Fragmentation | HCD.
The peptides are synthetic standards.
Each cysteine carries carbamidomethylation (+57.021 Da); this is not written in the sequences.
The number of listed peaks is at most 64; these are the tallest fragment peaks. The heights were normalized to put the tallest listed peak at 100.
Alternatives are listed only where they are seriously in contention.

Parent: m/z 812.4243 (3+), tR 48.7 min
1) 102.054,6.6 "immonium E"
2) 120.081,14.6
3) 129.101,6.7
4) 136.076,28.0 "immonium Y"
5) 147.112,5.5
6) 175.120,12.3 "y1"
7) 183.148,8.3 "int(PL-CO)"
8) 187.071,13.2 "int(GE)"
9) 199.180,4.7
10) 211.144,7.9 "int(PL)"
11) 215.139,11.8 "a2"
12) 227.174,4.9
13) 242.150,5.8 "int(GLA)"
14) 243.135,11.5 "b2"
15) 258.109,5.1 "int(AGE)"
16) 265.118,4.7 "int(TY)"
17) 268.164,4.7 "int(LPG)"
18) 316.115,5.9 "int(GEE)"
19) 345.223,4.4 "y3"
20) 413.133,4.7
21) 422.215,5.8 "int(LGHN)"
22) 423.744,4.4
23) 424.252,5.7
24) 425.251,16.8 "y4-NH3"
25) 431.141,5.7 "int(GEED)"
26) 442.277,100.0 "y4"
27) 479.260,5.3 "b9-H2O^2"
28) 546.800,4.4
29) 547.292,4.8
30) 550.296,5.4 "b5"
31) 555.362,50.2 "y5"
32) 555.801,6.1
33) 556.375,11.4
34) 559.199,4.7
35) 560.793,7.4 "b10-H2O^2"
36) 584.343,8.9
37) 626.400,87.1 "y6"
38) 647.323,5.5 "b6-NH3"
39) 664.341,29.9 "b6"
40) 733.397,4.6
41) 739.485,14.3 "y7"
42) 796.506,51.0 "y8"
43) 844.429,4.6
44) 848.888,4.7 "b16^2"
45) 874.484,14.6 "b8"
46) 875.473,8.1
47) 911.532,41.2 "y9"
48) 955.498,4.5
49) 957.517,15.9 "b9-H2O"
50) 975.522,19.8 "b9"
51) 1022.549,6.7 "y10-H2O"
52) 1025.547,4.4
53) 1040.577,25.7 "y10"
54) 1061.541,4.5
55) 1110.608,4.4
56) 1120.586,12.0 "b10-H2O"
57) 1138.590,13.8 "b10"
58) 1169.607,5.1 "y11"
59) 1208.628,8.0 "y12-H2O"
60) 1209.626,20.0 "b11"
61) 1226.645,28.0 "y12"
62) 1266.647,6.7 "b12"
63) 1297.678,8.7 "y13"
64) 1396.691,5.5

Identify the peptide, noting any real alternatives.
LELGHNPLTYAGEEDGLALPGLR (confidence 0.99)

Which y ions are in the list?
y1, y3, y4, y5, y6, y7, y8, y9, y10, y11, y12 and y13.

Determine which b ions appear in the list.
b2, b5, b6, b8, b9, b10, b11, b12 and b16.

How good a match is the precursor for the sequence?
Calc. m/z 812.4237, error +0.8 ppm.

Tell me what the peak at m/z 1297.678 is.
The peak at m/z 1297.678 is assigned to y13, which represents the last 13 residues (AGEEDGLALPGLR), charge 1+.